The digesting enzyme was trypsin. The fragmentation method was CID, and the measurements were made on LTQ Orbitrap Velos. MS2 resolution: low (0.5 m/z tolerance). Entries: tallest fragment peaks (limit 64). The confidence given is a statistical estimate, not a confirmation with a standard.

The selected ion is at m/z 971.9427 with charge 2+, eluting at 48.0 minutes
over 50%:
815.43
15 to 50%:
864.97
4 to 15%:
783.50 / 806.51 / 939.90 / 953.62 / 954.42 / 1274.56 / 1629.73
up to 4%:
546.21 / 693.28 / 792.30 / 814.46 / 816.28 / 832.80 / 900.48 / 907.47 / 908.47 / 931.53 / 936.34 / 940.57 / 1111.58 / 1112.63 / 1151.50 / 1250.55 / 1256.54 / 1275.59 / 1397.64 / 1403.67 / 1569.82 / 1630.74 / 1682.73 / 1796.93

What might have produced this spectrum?
ITVPEEYM(ox)GDVM(ox)GDINK
P(correct): 0.99

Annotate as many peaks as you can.
y6 = 693.28 | y7 = 792.30 | y8 = 907.47 | y10 = 1111.58 | y11 = 1274.56 | y14 = 1629.73 | y14++ = 815.43 | y15++ = 864.97 | b10 = 1151.50 | b12 = 1397.64 | b15 = 1682.73 | y14-H2O++ = 806.51 | b7-H2O = 814.46 | y8 iso1 = 908.47 | y10 iso1 = 1112.63 | y11 iso1 = 1275.59 | y14 iso1 = 1630.74